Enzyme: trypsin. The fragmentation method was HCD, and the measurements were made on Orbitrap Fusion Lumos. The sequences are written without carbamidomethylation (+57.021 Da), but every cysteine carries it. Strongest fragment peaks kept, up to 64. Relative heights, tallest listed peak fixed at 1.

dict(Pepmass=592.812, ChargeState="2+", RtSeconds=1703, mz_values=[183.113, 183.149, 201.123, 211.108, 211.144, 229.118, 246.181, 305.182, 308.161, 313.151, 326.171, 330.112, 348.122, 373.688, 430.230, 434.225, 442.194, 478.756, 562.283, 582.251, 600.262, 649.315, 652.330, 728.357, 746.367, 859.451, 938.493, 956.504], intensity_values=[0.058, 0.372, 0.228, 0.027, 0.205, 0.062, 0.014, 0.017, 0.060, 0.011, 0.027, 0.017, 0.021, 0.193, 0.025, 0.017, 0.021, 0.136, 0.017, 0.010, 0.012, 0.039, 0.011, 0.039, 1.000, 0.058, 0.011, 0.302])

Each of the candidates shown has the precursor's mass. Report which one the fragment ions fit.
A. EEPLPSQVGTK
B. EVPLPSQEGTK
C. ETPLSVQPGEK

Which one? B, EVPLPSQEGTK.

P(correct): 0.99
Peak labels: y3 +GTK at 305.18; y4 +E at 434.23; y5 +Q at 562.28; y6 +S at 649.32; y7 +P at 746.37; y7^2+ at 373.69; y8 +L at 859.45; y8^2+ at 430.23; y9 +P at 956.50; y9^2+ at 478.76; b2 +EV at 229.12; b3 +P at 326.17; y7-H2O at 728.36; y9-H2O at 938.49; b2-H2O at 211.11; b3-H2O at 308.16; a2 at 201.12; internal PL-CO at 183.15; internal PL at 211.14; internal PSQ at 313.15; internal PSQE at 442.19; internal PSQEGT at 600.26; internal PLPSQE at 652.33